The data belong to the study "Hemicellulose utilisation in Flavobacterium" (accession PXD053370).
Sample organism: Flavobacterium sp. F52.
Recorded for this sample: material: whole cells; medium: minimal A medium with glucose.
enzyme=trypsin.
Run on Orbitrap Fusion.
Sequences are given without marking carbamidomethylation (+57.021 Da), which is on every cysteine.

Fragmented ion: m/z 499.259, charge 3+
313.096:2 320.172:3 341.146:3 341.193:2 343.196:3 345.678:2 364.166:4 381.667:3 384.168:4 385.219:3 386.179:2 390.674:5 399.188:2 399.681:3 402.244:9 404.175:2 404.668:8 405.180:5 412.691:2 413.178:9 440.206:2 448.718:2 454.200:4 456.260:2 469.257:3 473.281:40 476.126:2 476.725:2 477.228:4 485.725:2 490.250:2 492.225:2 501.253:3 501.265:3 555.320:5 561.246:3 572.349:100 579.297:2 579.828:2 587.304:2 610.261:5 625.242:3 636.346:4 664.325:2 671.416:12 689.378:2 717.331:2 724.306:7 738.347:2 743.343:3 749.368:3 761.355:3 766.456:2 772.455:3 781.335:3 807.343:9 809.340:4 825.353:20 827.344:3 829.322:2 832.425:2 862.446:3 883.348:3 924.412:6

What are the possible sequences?
* IM[Oxidation]HPDNTVVAQVR, probability 99%

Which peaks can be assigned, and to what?
385.219 (y3-NH3) | 402.244 (y3) | 404.175 (b7-H2O²⁺) | 404.668 (b7-NH3²⁺) | 413.178 (b7²⁺) | 454.200 (b8-NH3²⁺) | 456.260 (y4-NH3) | 473.281 (y4) | 477.228 (b4-H2O) | 501.265 (y9²⁺) | 555.320 (y5-NH3) | 572.349 (y5) | 610.261 (b5) | 671.416 (y6) | 724.306 (b6) | 761.355 (b7-CH4SO) | 772.455 (y7) | 807.343 (b7-H2O) | 825.353 (b7) | 924.412 (b8)

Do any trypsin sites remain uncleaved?
Missed cleavages: none.

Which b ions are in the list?
b5, b6, b7 and b8.

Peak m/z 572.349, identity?
Assignment for m/z 572.349: y5, i.e. the last 5 residues (VAQVR), charge 1+.

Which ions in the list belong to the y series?
y3, y4, y5, y6, y7 and y9.